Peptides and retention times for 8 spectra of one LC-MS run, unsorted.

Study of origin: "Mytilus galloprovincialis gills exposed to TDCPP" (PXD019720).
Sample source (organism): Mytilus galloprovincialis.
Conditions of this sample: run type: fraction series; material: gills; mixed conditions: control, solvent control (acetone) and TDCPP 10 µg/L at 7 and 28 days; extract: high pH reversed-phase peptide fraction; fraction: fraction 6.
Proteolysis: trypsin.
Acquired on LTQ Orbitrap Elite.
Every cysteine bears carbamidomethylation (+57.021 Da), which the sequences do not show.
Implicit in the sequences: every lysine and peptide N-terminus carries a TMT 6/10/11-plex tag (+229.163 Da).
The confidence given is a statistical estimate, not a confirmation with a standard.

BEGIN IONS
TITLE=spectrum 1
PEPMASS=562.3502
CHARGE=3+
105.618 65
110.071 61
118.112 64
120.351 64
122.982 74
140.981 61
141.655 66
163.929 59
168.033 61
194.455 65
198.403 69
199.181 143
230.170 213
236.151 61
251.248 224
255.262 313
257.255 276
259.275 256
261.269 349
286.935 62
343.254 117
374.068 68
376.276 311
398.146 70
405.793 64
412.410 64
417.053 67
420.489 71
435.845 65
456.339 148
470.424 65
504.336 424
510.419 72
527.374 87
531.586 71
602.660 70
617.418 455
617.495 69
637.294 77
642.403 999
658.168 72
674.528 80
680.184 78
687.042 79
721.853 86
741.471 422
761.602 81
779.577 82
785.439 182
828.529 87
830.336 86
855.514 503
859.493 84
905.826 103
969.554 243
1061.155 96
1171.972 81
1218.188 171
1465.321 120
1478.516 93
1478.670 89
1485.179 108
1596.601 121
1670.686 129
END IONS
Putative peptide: LLADVNNVIQK - near certain
Assignments: [(230.170, "whole tag"), (343.254, "b1"), (376.276, "y1"), (456.339, "b2"), (504.336, "y2"), (527.374, "b3"), (617.418, "y3"), (642.403, "b4"), (741.471, "b5"), (855.514, "b6"), (969.554, "b7")]
Eluted at 159.0 min

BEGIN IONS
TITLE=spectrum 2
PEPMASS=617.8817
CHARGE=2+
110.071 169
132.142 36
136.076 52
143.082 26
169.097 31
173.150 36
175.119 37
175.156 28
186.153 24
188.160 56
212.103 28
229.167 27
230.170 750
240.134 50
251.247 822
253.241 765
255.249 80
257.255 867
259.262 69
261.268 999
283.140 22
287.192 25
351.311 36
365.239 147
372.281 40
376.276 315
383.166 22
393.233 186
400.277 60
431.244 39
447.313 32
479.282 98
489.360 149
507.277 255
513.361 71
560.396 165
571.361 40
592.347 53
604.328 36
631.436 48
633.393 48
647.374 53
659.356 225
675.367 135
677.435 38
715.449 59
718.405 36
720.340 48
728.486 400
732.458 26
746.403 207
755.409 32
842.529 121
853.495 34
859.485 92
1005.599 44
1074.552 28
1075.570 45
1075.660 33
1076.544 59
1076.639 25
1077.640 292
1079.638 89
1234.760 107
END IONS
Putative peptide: YNPAAIK - near certain
Assignments: [(136.076, "immonium Y"), (230.170, "whole tag"), (240.134, "int. PAA"), (283.140, "int. NPA"), (365.239, "a1"), (376.276, "y1"), (393.233, "b1"), (479.282, "a2"), (489.360, "y2"), (507.277, "b2"), (560.396, "y3"), (604.328, "b3"), (631.436, "y4"), (647.374, "a4"), (675.367, "b4"), (718.405, "a5"), (728.486, "y5"), (746.403, "b5"), (842.529, "y6"), (859.485, "b6"), (1234.760, "precursor")]
Eluted at 89.8 min

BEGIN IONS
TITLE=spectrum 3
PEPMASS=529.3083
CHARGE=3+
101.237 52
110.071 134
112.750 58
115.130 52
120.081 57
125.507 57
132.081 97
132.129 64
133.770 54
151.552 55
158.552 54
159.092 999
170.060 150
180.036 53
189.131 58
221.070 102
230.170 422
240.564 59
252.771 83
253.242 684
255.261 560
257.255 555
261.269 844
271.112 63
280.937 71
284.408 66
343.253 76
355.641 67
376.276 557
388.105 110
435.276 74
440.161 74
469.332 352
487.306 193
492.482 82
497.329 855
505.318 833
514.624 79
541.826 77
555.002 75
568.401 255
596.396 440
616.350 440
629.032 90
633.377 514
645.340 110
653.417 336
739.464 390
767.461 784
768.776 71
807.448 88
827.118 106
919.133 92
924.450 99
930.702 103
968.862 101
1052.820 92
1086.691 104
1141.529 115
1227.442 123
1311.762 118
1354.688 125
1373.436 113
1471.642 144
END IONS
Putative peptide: GPLVGNWQEK - near certain
Assignments: [(159.092, "immonium W"), (230.170, "whole tag"), (376.276, "y1"), (469.332, "a3"), (487.306, "y2-H2O"), (497.329, "b3"), (505.318, "y2"), (568.401, "a4"), (596.396, "b4"), (616.350, "y3-NH3"), (633.377, "y3"), (653.417, "b5"), (739.464, "a6"), (767.461, "b6")]
Eluted at 121.0 min

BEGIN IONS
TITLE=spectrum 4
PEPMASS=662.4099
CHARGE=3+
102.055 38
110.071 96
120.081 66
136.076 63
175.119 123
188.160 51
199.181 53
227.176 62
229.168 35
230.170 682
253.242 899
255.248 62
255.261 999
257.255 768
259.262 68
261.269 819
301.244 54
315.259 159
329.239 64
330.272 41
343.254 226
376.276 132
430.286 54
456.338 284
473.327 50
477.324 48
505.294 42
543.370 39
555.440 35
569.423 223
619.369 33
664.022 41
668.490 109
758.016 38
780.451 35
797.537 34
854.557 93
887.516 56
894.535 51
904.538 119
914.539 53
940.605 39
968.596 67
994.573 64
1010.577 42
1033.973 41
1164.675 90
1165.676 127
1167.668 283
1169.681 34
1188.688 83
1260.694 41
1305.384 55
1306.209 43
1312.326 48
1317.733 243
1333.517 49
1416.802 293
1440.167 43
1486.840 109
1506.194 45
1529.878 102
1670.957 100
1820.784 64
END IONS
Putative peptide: IIIVEGNIGTDKVR - near certain
Assignments: [(102.055, "immonium E"), (175.119, "y1"), (230.170, "whole tag"), (315.259, "a1"), (343.254, "b1"), (456.338, "b2"), (569.423, "b3"), (668.490, "b4"), (797.537, "b5"), (854.557, "b6"), (887.516, "y6-NH3"), (904.538, "y6"), (940.605, "a7"), (968.596, "b7"), (1188.688, "y9"), (1317.733, "y10"), (1416.802, "y11"), (1529.878, "y12")]
Eluted at 127.5 min

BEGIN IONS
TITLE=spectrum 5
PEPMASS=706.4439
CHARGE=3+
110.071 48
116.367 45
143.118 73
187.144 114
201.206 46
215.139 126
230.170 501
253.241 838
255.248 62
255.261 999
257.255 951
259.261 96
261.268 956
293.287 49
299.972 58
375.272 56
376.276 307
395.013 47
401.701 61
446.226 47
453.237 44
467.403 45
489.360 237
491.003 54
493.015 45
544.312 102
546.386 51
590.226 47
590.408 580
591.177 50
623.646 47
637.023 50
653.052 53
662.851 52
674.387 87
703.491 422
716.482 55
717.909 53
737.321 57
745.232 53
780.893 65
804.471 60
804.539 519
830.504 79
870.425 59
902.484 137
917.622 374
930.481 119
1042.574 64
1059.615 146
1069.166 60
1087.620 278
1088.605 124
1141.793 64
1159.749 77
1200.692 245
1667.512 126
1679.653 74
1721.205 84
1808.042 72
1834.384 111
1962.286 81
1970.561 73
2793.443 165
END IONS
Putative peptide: KQDQEIITLTLK - near certain
Assignments: [(230.170, "whole tag"), (376.276, "y1"), (489.360, "y2"), (544.312, "b5++"), (590.408, "y3"), (703.491, "y4"), (804.539, "y5"), (917.622, "y6"), (1059.615, "a5"), (1087.620, "b5"), (1159.749, "y8"), (1200.692, "b6")]
Eluted at 132.3 min

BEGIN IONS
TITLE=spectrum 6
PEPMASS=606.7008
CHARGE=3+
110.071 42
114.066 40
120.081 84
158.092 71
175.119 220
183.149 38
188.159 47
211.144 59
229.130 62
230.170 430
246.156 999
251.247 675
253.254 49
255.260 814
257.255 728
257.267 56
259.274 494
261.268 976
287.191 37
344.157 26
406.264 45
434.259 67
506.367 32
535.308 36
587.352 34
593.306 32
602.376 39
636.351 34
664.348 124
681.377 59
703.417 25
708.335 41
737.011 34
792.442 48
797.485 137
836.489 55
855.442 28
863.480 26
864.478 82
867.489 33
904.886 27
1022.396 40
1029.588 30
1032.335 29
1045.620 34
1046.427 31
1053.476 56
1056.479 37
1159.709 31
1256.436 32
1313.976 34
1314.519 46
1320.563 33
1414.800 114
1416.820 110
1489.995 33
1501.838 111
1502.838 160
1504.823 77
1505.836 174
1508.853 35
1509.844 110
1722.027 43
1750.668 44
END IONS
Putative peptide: GFTEKPIIIDAR - near certain
Assignments: [(120.081, "immonium F"), (158.092, "y1-NH3"), (175.119, "y1"), (229.130, "y2-NH3"), (230.170, "whole tag"), (246.156, "y2"), (287.191, "b1"), (344.157, "y3-NH3"), (406.264, "a2"), (434.259, "b2"), (535.308, "b3"), (587.352, "y5"), (636.351, "a4"), (664.348, "b4"), (797.485, "y7")]
Eluted at 118.8 min

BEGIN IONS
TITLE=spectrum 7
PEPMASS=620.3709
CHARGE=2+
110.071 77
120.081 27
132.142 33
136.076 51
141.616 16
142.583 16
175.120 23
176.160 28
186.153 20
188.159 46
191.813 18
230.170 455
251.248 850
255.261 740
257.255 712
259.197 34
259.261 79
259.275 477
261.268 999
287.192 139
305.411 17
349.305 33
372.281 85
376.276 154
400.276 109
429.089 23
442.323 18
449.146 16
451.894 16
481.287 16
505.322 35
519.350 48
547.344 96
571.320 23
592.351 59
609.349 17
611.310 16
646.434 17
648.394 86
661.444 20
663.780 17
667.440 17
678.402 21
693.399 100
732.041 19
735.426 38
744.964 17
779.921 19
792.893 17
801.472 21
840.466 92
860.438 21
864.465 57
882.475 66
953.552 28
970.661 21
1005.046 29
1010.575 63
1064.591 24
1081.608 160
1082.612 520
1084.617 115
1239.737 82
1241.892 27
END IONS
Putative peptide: GLFTSEK - near certain
Assignments: [(120.081, "immonium F"), (230.170, "whole tag"), (259.197, "a1"), (287.192, "b1"), (372.281, "a2"), (376.276, "y1"), (400.276, "b2"), (505.322, "y2"), (519.350, "a3"), (547.344, "b3"), (592.351, "y3"), (648.394, "b4"), (693.399, "y4"), (735.426, "b5"), (840.466, "y5"), (864.465, "b6"), (953.552, "y6"), (1239.737, "precursor")]
Eluted at 101.8 min

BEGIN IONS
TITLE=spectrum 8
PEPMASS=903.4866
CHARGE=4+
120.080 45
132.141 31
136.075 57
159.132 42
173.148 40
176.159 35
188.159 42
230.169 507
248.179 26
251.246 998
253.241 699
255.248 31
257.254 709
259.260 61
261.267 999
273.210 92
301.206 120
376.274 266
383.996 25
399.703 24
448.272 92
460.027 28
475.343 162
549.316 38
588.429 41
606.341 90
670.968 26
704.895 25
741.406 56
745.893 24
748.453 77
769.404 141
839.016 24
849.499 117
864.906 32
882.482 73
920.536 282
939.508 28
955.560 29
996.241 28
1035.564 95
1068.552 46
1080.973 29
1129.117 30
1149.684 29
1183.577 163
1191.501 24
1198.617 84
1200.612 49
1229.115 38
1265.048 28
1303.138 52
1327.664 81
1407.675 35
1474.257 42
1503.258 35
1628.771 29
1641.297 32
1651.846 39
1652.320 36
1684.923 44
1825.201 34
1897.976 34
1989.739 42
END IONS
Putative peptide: AFTGYLGEDKEAWKEYDATCLVK - near certain
Assignments: [(120.080, "immonium F"), (136.075, "immonium Y"), (230.169, "whole tag"), (273.210, "a1"), (301.206, "b1"), (376.274, "y1"), (448.272, "b2"), (475.343, "y2"), (549.316, "b3"), (588.429, "y3"), (606.341, "b4"), (741.406, "a5"), (748.453, "y4"), (769.404, "b5"), (849.499, "y5"), (882.482, "b6"), (920.536, "y6"), (939.508, "b7"), (1035.564, "y7"), (1068.552, "b8"), (1183.577, "b9"), (1198.617, "y8"), (1327.664, "y9"), (1503.258, "b20-H2O++"), (1651.846, "b11-H2O"), (1684.923, "y10")]
Eluted at 164.9 min